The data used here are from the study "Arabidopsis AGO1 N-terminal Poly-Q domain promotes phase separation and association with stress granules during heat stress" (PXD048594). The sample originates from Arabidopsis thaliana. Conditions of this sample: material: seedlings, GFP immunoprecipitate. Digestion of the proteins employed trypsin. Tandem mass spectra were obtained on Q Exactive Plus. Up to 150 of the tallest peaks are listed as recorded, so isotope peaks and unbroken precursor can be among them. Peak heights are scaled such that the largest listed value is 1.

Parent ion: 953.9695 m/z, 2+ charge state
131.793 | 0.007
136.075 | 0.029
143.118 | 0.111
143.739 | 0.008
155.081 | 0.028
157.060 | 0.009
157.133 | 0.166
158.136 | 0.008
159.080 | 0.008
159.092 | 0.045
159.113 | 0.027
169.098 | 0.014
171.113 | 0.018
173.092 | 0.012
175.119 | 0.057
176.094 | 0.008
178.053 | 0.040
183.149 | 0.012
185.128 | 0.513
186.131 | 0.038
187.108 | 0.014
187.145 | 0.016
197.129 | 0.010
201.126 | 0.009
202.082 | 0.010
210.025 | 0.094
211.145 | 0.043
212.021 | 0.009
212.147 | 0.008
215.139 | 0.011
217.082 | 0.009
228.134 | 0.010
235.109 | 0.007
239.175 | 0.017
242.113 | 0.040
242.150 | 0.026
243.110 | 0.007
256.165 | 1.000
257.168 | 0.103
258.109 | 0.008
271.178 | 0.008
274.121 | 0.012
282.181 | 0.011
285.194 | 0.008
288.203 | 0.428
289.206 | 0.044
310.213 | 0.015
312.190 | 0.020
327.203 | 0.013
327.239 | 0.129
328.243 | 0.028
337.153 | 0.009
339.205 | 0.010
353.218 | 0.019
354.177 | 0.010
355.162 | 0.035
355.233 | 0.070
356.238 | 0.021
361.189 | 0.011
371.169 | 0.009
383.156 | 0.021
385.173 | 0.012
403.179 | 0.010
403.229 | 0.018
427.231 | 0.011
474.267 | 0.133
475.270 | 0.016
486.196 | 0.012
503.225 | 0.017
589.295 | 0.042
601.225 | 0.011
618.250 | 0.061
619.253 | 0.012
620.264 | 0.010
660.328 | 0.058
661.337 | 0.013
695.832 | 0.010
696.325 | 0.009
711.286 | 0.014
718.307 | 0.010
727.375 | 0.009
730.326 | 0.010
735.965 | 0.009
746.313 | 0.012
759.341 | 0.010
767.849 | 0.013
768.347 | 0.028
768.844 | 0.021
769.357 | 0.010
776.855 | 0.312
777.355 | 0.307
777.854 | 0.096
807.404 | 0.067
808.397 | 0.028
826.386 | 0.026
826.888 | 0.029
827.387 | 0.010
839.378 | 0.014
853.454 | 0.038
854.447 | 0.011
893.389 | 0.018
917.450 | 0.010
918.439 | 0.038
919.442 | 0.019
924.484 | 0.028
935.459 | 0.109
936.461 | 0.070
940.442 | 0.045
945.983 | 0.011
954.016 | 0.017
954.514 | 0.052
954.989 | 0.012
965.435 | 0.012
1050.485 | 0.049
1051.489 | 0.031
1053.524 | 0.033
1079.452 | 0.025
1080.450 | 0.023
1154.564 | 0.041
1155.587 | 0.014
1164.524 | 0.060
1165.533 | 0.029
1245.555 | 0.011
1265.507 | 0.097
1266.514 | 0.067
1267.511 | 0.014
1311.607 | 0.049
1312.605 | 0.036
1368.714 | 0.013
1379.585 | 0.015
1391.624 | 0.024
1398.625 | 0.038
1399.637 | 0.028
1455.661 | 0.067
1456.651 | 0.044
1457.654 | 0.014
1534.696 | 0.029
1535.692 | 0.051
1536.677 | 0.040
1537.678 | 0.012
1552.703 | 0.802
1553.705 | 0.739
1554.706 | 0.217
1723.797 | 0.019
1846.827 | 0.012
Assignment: AIAVPGSFNDQFADADIR
Est. probability: 99%
Modified residues: none
Explained intensity: 80%
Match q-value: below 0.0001
Protein: Beta-glucuronidase (gus, Q93VY4)
Location: 44-61
Taxon: Arabidopsis thaliana
Order not shown by the fragments: none
Peak annotations:
m/z 175.119: y1+ +R
m/z 288.203: y2+ +I
m/z 403.229: y3+ +D
m/z 474.267: y4+ +A
m/z 589.295: y5+ +D
m/z 660.328: y6+ +A
m/z 807.404: y7+ +F
m/z 935.459: y8+ +Q
m/z 1050.485: y9+ +D
m/z 1164.524: y10+ +N
m/z 1311.607: y11+ +F
m/z 1398.625: y12+ +S
m/z 1455.661: y13+ +G
m/z 1552.703: y14+ +P
m/z 776.855: y14++
m/z 826.386: y15++ +V
m/z 918.439: y17++ +IA
m/z 185.128: b2+ +AI
m/z 256.165: b3+ +A
m/z 355.233: b4+ +V
m/z 271.178: y2-NH3+
m/z 917.450: y8-H2O+
m/z 1534.696: y14-H2O+
m/z 1535.692: y14-NH3+
m/z 767.849: y14-H2O++
m/z 768.347: y14-NH3++
m/z 157.133: a2+
m/z 327.239: a4+
m/z 143.118: internal AV-CO
m/z 155.081: internal PG
m/z 171.113: internal AV
m/z 197.129: internal VP
m/z 235.109: internal SF
m/z 242.113: internal PGS
m/z 258.109: internal ADA
m/z 503.225: internal PGSFN
m/z 618.250: internal PGSFND
m/z 158.136: a2+ isotope
m/z 186.131: b2+ isotope
m/z 257.168: b3+ isotope
m/z 289.206: y2+ isotope
m/z 328.243: a4+ isotope
m/z 356.238: b4+ isotope
m/z 475.270: y4+ isotope
m/z 619.253: internal PGSFND isotope
m/z 661.337: y6+ isotope
m/z 768.844: y14-NH3++ isotope
m/z 777.355: y14++ isotope
m/z 777.854: y14++ 2nd isotope
m/z 826.888: y15++ isotope
m/z 827.387: y15++ 2nd isotope
m/z 936.461: y8+ isotope
m/z 1051.489: y9+ isotope
m/z 1165.533: y10+ isotope
m/z 1312.605: y11+ isotope
m/z 1399.637: y12+ isotope
m/z 1456.651: y13+ isotope
m/z 1457.654: y13+ 2nd isotope
m/z 1553.705: y14+ isotope
m/z 1554.706: y14+ 2nd isotope